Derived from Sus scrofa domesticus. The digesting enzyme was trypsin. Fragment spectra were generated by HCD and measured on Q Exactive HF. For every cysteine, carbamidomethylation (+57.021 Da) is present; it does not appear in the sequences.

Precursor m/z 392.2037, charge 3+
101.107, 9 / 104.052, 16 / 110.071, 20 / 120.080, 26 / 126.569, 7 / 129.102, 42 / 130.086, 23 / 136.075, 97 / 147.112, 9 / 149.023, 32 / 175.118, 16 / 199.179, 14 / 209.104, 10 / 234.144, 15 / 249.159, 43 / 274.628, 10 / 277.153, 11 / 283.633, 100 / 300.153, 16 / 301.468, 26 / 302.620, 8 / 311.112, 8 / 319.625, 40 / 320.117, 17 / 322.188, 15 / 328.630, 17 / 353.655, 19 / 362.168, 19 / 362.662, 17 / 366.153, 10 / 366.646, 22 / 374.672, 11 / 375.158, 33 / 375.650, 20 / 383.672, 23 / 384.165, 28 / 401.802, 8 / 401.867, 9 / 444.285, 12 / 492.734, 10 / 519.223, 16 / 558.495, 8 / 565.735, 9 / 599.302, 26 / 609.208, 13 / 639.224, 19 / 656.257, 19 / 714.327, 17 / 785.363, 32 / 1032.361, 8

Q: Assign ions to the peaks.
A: y1 +R = 175.118, y4 +THW = 599.302, y4++ = 300.153, y5 +D = 714.327, y6 +A = 785.363, b2 +YL = 277.153, a2 = 249.159, imm(H) = 110.071, imm(Y) = 136.075

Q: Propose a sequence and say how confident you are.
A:
- YLIADTHWR - 98%